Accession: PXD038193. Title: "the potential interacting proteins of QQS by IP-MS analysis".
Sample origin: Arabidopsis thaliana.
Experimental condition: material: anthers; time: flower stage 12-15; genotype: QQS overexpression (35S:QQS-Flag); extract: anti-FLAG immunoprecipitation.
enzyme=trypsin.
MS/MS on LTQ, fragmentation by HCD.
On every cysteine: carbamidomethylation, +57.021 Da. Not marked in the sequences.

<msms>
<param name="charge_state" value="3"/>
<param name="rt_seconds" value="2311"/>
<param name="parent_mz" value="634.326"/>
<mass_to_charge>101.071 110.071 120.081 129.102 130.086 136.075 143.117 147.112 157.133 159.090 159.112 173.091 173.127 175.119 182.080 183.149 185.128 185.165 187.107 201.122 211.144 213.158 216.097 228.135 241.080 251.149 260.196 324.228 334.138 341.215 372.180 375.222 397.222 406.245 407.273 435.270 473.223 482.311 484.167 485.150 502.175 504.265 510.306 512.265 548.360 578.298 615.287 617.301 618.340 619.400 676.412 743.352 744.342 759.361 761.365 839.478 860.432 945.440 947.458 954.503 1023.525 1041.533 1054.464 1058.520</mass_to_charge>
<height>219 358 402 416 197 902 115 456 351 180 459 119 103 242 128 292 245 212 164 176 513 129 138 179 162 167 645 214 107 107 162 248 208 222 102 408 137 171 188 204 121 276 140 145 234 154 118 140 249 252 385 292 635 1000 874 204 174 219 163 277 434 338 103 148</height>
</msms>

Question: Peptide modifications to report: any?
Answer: No.

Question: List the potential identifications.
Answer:
1. ALLHLAGYDSVQEEDLK, probability 99%

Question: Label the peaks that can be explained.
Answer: 101.071 is Imm-Q; 110.071 is Imm-H; 129.102 is y1-H2O; 130.086 is y1-NH3; 136.075 is Imm-Y; 147.112 is y1; 157.133 is a2; 159.112 is internal-SV-CO; 185.128 is b2; 187.107 is internal-SV; 228.135 is internal-VQ; 251.149 is internal-LH; 260.196 is y2; 372.180 is y6-H2O++; 375.222 is y3; 407.273 is a4; 435.270 is b4; 502.175 is internal-QEED; 504.265 is y4; 512.265 is b10-H2O++; 548.360 is b5; 676.412 is b7; 743.352 is y6-H2O; 744.342 is y6-NH3; 761.365 is y6; 839.478 is b8; 860.432 is y7; 947.458 is y8; 954.503 is b9; 1023.525 is b10-H2O; 1041.533 is b10

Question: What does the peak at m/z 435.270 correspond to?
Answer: m/z 435.270 = b4; the first 4 residues (ALLH), charge 1+.

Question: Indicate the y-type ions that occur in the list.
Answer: y1, y2, y3, y4, y6, y7 and y8.

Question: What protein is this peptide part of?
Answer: Transketolase-1, chloroplastic (TKL-1, Q8RWV0), residues 150 to 166.

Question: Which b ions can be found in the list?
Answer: b2, b4, b5, b7, b8, b9 and b10.